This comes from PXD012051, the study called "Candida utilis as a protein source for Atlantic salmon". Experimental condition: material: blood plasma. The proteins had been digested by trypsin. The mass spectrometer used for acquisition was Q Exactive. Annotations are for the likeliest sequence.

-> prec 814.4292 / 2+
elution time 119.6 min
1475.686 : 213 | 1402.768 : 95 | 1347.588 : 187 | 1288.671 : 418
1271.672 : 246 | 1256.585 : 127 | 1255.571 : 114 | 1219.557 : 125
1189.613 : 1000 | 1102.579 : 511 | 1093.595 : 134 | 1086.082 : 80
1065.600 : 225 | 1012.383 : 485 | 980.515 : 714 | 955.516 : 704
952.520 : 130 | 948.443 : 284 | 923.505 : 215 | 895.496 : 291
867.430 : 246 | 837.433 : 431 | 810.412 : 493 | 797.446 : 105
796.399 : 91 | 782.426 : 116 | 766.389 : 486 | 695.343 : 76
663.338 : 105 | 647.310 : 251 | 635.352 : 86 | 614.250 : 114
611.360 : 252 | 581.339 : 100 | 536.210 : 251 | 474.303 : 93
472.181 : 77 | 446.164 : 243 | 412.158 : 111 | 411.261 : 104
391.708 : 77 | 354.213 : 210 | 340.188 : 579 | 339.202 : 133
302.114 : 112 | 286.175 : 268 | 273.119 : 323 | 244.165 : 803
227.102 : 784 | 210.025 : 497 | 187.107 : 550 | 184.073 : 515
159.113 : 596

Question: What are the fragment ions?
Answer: 474.303 is y4; 611.360 is y5; 797.446 is y6; 955.516 is y8; 1102.579 is y9; 1189.613 is y10; 1288.671 is y11; 227.102 is b2; 340.188 is b3; 1271.672 is y11-NH3

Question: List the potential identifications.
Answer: PEIVSFGTWHVVTR - 99%

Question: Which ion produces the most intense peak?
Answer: mz=1189.613; ion=y10; description=the last 10 residues (SFGTWHVVTR), charge 1+

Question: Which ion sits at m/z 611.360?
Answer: m/z 611.360: y5, the last 5 residues (HVVTR), charge 1+.

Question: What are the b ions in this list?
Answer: b2 and b3.

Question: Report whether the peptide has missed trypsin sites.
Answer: No.